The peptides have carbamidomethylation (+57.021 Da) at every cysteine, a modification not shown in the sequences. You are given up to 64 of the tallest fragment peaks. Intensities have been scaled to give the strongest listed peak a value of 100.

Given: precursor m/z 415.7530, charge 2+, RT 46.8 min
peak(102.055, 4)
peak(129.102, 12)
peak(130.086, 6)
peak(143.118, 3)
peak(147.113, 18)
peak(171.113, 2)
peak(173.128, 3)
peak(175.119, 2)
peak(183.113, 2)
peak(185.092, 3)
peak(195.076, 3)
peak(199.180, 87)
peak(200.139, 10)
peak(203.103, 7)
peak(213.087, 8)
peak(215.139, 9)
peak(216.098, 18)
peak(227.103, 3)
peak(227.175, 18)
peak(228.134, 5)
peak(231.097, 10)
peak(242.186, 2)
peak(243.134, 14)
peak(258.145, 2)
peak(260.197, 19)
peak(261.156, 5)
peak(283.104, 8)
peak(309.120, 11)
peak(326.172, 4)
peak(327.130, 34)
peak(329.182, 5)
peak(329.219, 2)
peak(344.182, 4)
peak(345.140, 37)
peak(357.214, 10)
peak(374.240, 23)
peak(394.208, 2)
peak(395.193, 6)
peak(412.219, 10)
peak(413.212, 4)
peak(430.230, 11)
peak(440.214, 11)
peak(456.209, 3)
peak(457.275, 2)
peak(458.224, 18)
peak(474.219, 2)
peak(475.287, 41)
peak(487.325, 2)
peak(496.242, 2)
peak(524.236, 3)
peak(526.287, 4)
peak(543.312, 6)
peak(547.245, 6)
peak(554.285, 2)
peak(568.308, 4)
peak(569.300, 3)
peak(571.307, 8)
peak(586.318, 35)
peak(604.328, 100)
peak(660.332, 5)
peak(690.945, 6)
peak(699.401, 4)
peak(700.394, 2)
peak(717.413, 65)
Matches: unidentified
Measured neutral mass: 829.491 Da

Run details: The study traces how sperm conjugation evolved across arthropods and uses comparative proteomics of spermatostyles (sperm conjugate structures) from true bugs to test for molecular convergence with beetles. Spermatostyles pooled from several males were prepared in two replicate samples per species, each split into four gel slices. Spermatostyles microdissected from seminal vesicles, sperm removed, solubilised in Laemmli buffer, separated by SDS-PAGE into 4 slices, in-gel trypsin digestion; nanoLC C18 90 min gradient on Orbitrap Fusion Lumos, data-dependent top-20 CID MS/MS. Sample conditions: organism: Cuerna striata; material: spermatostyles (pooled from several males); extract: SDS-PAGE gel slice, in-gel tryptic digest; fraction: gel slice 3. Proteins were subjected to digestion with trypsin. Instrument used: Orbitrap Fusion Lumos.